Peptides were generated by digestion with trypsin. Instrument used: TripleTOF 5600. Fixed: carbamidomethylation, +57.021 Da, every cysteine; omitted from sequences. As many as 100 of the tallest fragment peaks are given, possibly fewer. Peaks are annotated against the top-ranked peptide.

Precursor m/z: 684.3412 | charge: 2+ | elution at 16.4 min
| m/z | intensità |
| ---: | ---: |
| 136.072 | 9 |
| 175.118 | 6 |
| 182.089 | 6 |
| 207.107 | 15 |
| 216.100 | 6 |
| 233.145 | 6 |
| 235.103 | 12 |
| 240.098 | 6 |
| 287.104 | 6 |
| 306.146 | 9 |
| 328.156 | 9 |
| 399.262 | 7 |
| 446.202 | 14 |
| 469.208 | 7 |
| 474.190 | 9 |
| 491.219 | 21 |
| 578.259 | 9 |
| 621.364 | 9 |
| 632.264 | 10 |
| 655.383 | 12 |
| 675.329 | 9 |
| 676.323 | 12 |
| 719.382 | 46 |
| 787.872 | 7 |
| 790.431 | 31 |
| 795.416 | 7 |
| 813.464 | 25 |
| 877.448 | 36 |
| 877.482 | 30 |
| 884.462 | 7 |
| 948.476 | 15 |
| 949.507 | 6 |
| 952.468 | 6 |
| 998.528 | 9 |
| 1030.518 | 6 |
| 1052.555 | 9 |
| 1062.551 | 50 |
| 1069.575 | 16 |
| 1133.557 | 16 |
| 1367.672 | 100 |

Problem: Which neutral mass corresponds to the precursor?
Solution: The m/z less the proton mass (1.00728), all multiplied by 2, is 1366.668 Da.

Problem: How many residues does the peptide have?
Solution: Its length is 13 residues.

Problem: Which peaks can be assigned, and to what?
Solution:
ion	m/z
parent	1367.672
y10	1062.551
y6	719.382
y8	877.448
y7	790.431
b5	491.219
y11	1133.557
y9	948.476
internal AM(ox)NL	446.202
b2	235.103
y6-CH4SO	655.383
b7-NH3	632.264
immonium Y	136.072
b3	306.146
b5-NH3	474.190
b6	578.259
parent-H2O(2+)	675.329
y10-CH4SO	998.528
y1	175.118

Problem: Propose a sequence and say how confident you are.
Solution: AYANASAAM(ox)NLVR [high]

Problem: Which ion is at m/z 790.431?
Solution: The peak at m/z 790.431 is assigned to y7, which represents the last 7 residues (AAMNLVR), charge 1+.

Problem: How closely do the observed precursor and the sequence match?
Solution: The theoretical value, m/z 684.3404, yields a relative error of +1.1 ppm.